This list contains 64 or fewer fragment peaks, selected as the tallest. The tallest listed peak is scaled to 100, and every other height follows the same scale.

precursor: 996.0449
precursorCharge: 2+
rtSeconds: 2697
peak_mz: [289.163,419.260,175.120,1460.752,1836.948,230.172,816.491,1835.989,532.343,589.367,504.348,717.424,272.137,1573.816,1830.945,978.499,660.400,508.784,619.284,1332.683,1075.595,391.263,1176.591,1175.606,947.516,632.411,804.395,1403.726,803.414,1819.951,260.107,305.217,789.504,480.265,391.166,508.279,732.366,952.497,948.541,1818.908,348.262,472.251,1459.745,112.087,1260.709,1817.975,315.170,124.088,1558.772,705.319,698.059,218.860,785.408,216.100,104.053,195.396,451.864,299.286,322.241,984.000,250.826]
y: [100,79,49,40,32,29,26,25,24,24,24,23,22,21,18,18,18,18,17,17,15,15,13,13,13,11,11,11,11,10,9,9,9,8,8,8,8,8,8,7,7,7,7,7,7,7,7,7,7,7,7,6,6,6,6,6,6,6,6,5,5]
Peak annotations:
y1 +R 175.120
y2 +N 289.163
y5 +SQD 619.284
y6 +I 732.366
y7 +A 803.414
y10 +MQI 1175.606
y14 1459.745
b1 +[+304.2071]-N 419.260
b2 +I 532.343
b3 +G 589.367
b4 +A 660.400
b5 +G 717.424
b6 +V 816.491
b8 +MQ 1075.595
y2-NH3 272.137
a1 391.263
a2 504.348
a4 632.411
int. SQ 216.100
int. MQ 260.107
M immonium 104.053
R-NH3 immonium 112.087
whole tag 305.217
Match: [+304.2071]-NIGAGVMQIAISQDNR [confident, 99%]
Modifications: a TMTpro tag on the N-terminus; Elemental formula: C77[13C]7H144N24[15N]2O27S; Monoisotopic mass: 1990.0590 Da; Error: +8.1 ppm; Intensity explained: 54%; Cleavages seen: 12 of 15; Organism: Mus musculus; Neutral mass: 1990.075 Da

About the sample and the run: Sample origin: Mus musculus. Sample conditions: material: medial prefrontal cortex. Protease used: trypsin. Spectra were acquired on Orbitrap Fusion Lumos.